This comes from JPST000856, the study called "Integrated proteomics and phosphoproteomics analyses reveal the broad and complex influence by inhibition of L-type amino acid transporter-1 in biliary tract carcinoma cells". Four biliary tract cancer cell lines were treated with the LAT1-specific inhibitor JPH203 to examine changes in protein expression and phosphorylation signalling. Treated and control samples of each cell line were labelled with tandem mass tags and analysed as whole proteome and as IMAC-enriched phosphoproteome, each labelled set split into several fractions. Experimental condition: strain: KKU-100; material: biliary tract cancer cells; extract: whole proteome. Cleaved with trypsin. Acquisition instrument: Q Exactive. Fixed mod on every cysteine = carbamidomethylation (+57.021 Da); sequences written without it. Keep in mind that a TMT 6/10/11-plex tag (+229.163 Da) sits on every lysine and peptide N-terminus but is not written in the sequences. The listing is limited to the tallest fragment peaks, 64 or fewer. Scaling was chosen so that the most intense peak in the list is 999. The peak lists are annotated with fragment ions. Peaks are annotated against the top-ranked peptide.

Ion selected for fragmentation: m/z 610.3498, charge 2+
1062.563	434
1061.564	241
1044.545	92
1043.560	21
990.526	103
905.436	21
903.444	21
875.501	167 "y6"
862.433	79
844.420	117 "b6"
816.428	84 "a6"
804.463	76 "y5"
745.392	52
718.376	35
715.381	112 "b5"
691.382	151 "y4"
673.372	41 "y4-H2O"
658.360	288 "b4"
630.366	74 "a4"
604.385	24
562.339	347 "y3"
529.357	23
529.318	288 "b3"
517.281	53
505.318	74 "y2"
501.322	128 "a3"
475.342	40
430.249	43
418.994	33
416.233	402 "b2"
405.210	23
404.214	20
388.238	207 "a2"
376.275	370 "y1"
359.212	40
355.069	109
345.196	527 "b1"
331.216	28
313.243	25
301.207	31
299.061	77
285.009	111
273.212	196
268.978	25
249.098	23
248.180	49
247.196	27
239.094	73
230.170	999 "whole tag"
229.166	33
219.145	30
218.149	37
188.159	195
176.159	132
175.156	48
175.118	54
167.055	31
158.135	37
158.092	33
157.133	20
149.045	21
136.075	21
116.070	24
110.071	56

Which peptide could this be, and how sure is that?
DALEGEK
Match confidence: near certain, 99%
Competing matches: n/a

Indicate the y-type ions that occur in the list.
y1, y2, y3, y4, y5 and y6.